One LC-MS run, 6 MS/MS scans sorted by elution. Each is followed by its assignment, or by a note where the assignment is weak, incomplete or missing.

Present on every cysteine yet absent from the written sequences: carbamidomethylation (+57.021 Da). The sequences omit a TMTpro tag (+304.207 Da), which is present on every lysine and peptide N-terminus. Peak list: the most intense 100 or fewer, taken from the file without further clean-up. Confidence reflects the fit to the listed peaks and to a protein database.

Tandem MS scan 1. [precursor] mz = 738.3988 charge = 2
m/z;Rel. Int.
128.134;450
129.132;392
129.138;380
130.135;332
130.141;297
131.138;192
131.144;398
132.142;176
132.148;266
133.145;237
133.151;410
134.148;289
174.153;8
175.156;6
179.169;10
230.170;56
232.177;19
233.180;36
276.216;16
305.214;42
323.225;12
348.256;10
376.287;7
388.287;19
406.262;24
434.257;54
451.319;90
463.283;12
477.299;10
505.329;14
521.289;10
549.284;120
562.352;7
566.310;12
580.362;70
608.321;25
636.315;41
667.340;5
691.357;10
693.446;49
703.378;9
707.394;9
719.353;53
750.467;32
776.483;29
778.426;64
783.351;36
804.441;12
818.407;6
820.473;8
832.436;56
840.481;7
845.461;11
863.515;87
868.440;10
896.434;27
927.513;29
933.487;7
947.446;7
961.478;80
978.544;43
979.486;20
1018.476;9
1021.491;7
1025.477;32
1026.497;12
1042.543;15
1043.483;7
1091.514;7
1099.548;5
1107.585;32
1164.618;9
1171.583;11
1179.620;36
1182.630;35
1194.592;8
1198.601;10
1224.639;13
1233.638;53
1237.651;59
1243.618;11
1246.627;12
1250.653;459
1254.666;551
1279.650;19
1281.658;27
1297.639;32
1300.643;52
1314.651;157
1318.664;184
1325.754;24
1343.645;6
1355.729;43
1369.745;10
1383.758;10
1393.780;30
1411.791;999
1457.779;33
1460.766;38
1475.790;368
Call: EDSM[Oxidation]IEK (0.75)
Precursor neutral mass: 1474.783 Da
Fragment ions:
| m/z | ion |
|---|---|
| 451.319 | y1 |
| 580.362 | y2 |
| 693.446 | y3 |
| 840.481 | y4 |
| 927.513 | y5 |
| 1042.543 | y6 |
| 434.257 | b1 |
| 549.284 | b2 |
| 636.315 | b3 |
| 783.351 | b4 |
| 896.434 | b5 |
| 1025.477 | b6 |
| 562.352 | y2-H2O |
| 776.483 | y4-CH4SO |
| 863.515 | y5-CH4SO |
| 978.544 | y6-CH4SO |
| 719.353 | b4-CH4SO |
| 832.436 | b5-CH4SO |
| 961.478 | b6-CH4SO |
| 406.262 | a1 |
| 521.289 | a2 |
| 608.321 | a3 |
| 868.440 | a5 |
| 1475.790 | p |
| 305.214 | whole tag |
| 128.134 | tag reporter |
| 129.132 | tag reporter |
| 129.138 | tag reporter |
| 130.135 | tag reporter |
| 130.141 | tag reporter |
| 131.138 | tag reporter |
| 131.144 | tag reporter |
| 132.142 | tag reporter |
| 132.148 | tag reporter |
| 133.145 | tag reporter |
| 133.151 | tag reporter |
| 134.148 | tag reporter |

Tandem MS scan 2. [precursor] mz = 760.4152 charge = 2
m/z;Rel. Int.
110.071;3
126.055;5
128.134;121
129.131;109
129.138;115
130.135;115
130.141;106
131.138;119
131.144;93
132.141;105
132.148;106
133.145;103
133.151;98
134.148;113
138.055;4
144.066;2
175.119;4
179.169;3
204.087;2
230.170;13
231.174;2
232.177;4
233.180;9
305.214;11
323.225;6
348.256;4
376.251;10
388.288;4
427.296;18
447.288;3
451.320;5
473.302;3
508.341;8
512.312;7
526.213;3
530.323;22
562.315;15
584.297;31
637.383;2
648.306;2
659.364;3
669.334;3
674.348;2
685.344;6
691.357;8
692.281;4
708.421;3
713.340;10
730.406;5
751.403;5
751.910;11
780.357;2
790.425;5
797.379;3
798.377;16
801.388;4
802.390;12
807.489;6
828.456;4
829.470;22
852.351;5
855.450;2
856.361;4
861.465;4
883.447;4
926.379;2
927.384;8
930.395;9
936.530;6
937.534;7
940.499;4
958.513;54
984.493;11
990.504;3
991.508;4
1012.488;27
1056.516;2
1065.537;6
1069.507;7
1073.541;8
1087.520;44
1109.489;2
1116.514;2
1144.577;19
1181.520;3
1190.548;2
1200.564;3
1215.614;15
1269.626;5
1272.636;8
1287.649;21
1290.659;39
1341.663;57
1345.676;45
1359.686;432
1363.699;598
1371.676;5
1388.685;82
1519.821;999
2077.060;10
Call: AADEVAEGK plus a sodium ion in place of a proton (+21.982 Da), site not determined (0.40)
Precursor neutral mass: 1518.816 Da
Fragment ions:
| m/z | ion |
|---|---|
| 451.320 | y1 |
| 508.341 | y2 |
| 659.364 | y3 |
| 730.406 | y4 |
| 829.470 | y5 |
| 958.513 | y6 |
| 1073.541 | y7 |
| 1144.577 | y8 |
| 376.251 | b1 |
| 447.288 | b2 |
| 562.315 | b3 |
| 691.357 | b4 |
| 790.425 | b5 |
| 861.465 | b6 |
| 1012.488 | b7 |
| 1069.507 | b8 |
| 940.499 | y6-H2O |
| 1056.516 | y7-NH3 |
| 348.256 | a1 |
| 984.493 | a7 |
| 751.403 | p-H2O++ |
| 1519.821 | p |
| 305.214 | whole tag |
| 128.134 | tag reporter |
| 129.131 | tag reporter |
| 129.138 | tag reporter |
| 130.135 | tag reporter |
| 130.141 | tag reporter |
| 131.138 | tag reporter |
| 131.144 | tag reporter |
| 132.141 | tag reporter |
| 132.148 | tag reporter |
| 133.145 | tag reporter |
| 133.151 | tag reporter |
| 134.148 | tag reporter |

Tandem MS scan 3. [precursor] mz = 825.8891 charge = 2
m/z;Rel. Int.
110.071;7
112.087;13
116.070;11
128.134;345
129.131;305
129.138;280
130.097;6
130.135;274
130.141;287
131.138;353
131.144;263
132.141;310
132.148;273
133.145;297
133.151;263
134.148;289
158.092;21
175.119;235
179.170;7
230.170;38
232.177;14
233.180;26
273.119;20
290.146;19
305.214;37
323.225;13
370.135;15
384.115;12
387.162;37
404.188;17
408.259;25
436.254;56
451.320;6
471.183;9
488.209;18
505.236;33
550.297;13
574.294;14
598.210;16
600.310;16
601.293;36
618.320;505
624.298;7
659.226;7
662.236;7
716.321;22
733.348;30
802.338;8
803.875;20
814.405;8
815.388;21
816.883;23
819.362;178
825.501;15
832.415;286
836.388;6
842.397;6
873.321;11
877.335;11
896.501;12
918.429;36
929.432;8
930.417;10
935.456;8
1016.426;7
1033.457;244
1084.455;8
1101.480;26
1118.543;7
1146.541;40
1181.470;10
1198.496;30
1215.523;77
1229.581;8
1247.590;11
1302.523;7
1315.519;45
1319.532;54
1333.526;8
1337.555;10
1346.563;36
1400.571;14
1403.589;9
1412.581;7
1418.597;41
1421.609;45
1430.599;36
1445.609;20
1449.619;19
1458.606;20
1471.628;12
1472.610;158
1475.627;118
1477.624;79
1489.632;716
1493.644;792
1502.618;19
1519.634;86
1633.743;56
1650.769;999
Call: MNN[Ammonia-loss]GDVDLTNDR (0.65)
Precursor neutral mass: 1649.764 Da
Fragment ions:
| m/z | ion |
|---|---|
| 175.119 | y1 |
| 290.146 | y2 |
| 404.188 | y3 |
| 505.236 | y4 |
| 618.320 | y5 |
| 733.348 | y6 |
| 832.415 | y7 |
| 1101.480 | y10 |
| 1215.523 | y11 |
| 436.254 | b1 |
| 550.297 | b2 |
| 819.362 | b5 |
| 918.429 | b6 |
| 1033.457 | b7 |
| 1146.541 | b8 |
| 1247.590 | b9 |
| 158.092 | y1-NH3 |
| 273.119 | y2-NH3 |
| 387.162 | y3-NH3 |
| 488.209 | y4-NH3 |
| 600.310 | y5-H2O |
| 601.293 | y5-NH3 |
| 716.321 | y6-NH3 |
| 814.405 | y7-H2O |
| 815.388 | y7-NH3 |
| 929.432 | y8-H2O |
| 930.417 | y8-NH3 |
| 1084.455 | y10-NH3 |
| 1198.496 | y11-NH3 |
| 802.338 | b5-NH3 |
| 1016.426 | b7-NH3 |
| 1229.581 | b9-H2O |
| 408.259 | a1 |
| 1118.543 | a8 |
| 816.883 | p-H2O++ |
| 1650.769 | p |
| 384.115 | internal NN[Ammonia-loss]GD |
| 112.087 | imm(R-NH3) |
| 305.214 | whole tag |
| 128.134 | tag reporter |
| 129.131 | tag reporter |
| 129.138 | tag reporter |
| 130.135 | tag reporter |
| 130.141 | tag reporter |
| 131.138 | tag reporter |
| 131.144 | tag reporter |
| 132.141 | tag reporter |
| 132.148 | tag reporter |
| 133.145 | tag reporter |
| 133.151 | tag reporter |
| 134.148 | tag reporter |

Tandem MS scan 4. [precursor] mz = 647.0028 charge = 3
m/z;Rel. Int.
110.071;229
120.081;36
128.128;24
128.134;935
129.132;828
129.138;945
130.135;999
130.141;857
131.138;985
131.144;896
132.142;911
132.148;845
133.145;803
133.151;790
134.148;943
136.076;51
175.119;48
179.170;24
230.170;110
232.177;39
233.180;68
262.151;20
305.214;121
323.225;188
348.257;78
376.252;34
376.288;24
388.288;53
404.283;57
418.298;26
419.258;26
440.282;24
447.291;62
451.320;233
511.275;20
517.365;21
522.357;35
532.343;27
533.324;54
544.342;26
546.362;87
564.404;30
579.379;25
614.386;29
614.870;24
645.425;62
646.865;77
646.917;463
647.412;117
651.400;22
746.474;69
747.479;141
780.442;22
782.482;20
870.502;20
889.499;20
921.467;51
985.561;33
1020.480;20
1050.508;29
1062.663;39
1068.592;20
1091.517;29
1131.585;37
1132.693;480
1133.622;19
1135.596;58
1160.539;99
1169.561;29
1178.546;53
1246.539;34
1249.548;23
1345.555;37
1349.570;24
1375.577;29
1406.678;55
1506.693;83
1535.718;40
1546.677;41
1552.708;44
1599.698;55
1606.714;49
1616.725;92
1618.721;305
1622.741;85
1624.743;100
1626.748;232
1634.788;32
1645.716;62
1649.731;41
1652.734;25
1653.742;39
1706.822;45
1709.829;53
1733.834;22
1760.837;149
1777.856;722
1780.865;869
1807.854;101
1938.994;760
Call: VEVQEEEMSTK + a sodium ion in place of a proton (+21.982 Da) (site open) (0.40)
Precursor neutral mass: 1937.987 Da
Fragment ions:
| m/z | ion |
|---|---|
| 451.320 | y1 |
| 921.467 | y5 |
| 1050.508 | y6 |
| 1406.678 | y9 |
| 1535.718 | y10 |
| 404.283 | b1 |
| 533.324 | b2 |
| 889.499 | b5 |
| 1169.561 | b7 |
| 614.386 | b3-H2O |
| 376.288 | a1 |
| 1938.994 | p |
| 305.214 | whole tag |
| 128.128 | tag reporter |
| 128.134 | tag reporter |
| 129.132 | tag reporter |
| 129.138 | tag reporter |
| 130.135 | tag reporter |
| 130.141 | tag reporter |
| 131.138 | tag reporter |
| 131.144 | tag reporter |
| 132.142 | tag reporter |
| 132.148 | tag reporter |
| 133.145 | tag reporter |
| 133.151 | tag reporter |
| 134.148 | tag reporter |

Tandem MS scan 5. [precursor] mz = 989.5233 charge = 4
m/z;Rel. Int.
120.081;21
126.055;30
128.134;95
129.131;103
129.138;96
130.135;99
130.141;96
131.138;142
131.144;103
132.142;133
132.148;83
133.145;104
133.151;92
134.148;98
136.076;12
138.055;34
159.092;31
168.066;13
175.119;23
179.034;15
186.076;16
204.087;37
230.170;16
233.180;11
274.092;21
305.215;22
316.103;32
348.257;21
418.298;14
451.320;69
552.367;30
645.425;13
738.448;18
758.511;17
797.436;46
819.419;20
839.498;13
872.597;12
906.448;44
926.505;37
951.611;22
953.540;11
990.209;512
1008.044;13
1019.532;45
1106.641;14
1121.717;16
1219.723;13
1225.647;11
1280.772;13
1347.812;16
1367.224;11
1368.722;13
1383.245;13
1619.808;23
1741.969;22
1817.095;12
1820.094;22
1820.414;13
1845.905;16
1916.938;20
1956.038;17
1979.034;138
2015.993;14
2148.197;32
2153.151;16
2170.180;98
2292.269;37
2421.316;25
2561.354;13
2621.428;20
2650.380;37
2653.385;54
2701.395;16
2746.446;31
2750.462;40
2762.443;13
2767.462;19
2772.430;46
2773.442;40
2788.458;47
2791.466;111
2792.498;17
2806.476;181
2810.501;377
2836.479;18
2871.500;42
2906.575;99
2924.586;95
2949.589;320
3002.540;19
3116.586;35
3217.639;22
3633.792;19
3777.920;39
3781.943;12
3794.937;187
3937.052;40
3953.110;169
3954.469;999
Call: unidentified
Precursor neutral mass: 3954.064 Da

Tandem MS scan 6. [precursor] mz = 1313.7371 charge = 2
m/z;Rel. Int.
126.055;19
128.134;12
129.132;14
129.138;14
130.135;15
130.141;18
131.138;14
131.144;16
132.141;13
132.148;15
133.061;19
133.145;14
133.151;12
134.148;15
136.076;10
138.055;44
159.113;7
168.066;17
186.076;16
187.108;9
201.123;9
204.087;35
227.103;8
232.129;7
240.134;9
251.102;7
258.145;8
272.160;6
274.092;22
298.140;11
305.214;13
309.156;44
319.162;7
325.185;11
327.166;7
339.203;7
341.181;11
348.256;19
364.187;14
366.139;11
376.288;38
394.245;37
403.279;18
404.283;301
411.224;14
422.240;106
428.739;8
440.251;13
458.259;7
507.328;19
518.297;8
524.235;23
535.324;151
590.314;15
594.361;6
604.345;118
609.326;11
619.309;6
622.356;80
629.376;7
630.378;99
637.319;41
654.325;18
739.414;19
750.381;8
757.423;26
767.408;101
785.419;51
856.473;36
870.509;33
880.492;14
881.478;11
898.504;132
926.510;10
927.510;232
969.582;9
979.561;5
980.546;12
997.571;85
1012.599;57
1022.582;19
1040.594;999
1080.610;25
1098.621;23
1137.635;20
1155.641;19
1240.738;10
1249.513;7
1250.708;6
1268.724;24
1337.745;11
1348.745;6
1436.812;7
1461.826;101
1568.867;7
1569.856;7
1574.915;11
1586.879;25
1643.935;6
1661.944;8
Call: VPEPEAIPPNILSYLVTGISVN (0.90)
Precursor neutral mass: 2625.460 Da
Fragment ions:
| m/z | ion |
|---|---|
| 232.129 | y2 |
| 319.162 | y3 |
| 590.314 | y6 |
| 1586.879 | y15 |
| 404.283 | b1 |
| 630.378 | b3 |
| 856.473 | b5 |
| 927.510 | b6 |
| 1040.594 | b7 |
| 1348.745 | b10 |
| 1461.826 | b11 |
| 1574.915 | b12 |
| 1661.944 | b13 |
| 1568.867 | y15-H2O |
| 1022.582 | b7-H2O |
| 1643.935 | b13-H2O |
| 376.288 | a1 |
| 1012.599 | a7 |
| 159.113 | internal SV-CO |
| 187.108 | internal SV |
| 201.123 | internal LS |
| 227.103 | internal PE |
| 240.134 | internal VTG-H2O |
| 251.102 | internal SY |
| 258.145 | internal VTG |
| 272.160 | internal TGI |
| 298.140 | internal PEA |
| 309.156 | internal PPN |
| 325.185 | internal PNI |
| 364.187 | internal LSY |
| 411.224 | internal PEAI |
| 422.240 | internal IPPN |
| 524.235 | internal PEPEA |
| 535.324 | internal PPNIL |
| 622.356 | internal PPNILS |
| 637.319 | internal PEPEAI |
| 136.076 | imm(Y) |
| 305.214 | whole tag |
| 128.134 | tag reporter |
| 129.132 | tag reporter |
| 129.138 | tag reporter |
| 130.135 | tag reporter |
| 130.141 | tag reporter |
| 131.138 | tag reporter |
| 131.144 | tag reporter |
| 132.141 | tag reporter |
| 132.148 | tag reporter |
| 133.145 | tag reporter |
| 133.151 | tag reporter |
| 134.148 | tag reporter |

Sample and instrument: The sample was sourced from Rattus norvegicus. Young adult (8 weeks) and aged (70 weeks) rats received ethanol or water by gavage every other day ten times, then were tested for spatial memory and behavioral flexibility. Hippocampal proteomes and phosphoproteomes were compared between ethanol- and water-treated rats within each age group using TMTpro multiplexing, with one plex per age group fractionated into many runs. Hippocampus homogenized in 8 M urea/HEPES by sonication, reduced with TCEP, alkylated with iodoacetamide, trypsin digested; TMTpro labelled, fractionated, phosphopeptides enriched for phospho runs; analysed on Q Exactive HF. Experimental condition: material: hippocampus; time: aged (70 weeks old at start); tmt mix: ethanol gavage and water gavage rats; fraction: 13. Proteins were digested with trypsin. The mass spectrometer was Q Exactive HF.